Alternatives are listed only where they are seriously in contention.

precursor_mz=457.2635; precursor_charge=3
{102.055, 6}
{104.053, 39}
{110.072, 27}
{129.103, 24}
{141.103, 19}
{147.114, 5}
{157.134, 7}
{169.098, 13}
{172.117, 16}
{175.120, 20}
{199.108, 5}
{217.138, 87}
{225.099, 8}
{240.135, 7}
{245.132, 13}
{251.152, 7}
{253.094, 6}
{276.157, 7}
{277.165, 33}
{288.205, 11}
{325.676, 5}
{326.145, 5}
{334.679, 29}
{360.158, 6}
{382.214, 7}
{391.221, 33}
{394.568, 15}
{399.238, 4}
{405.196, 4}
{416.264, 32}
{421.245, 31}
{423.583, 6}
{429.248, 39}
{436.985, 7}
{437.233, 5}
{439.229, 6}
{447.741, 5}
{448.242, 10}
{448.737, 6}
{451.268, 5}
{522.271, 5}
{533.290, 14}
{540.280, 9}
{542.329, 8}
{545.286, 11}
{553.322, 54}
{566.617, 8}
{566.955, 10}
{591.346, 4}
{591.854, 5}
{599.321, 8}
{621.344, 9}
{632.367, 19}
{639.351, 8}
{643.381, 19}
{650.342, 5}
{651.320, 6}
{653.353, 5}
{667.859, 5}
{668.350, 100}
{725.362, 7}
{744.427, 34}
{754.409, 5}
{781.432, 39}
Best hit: TSHITVVVKEKE
Conf.: 90%
Theoretical neutral mass: 1368.7613 Da; Explained intensity: 14%; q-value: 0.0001; Protein: Large ribosomal subunit protein uL22 (rplV, A0A1M6G8B6); Location: 100-111
Fragment matches: 102.055 immonium E; 110.072 immonium H; 276.157 y(2)+; 326.145 b(3)+; 394.568 y(10)+++; 405.196 y(3)+; 439.229 b(4)+; 522.271 b(5)-H2O+; 533.290 y(4)+; 540.280 b(5)+; 591.346 y(10)++; 621.344 b(6)-H2O+; 632.367 y(5)+; 639.351 b(6)+
Likely interfering peptide: MLDHQLR [z=2] - 175.120 y(1)+; 245.132 b(2)+; 360.158 b(3)+; 553.322 y(4)+; 668.350 y(5)+; 781.432 y(6)+

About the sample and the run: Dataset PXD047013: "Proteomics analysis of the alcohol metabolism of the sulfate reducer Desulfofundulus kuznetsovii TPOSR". The analysed material came from Desulfofundulus sp. TPOSR. Peptides were generated by digestion with trypsin. How were the spectra acquired? On Orbitrap Exploris 480, using HCD.